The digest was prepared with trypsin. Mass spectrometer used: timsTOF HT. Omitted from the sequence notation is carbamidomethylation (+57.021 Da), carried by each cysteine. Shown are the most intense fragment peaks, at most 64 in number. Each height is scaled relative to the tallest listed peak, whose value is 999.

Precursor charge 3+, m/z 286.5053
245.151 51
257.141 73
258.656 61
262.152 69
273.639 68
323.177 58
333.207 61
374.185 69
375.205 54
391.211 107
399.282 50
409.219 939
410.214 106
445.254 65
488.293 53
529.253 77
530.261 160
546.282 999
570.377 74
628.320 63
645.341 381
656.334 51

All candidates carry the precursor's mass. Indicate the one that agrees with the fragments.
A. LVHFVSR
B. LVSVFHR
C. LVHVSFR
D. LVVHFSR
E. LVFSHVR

Option: D; peptide: LVVHFSR.

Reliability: confident
Explained peaks:
- y2, 262.152
- y4++, 273.639
- y5++, 323.177
- y3-H2O, 391.211
- y3, 409.219
- y4-NH3, 529.253
- y4, 546.282
- y5-NH3, 628.320
- y5, 645.341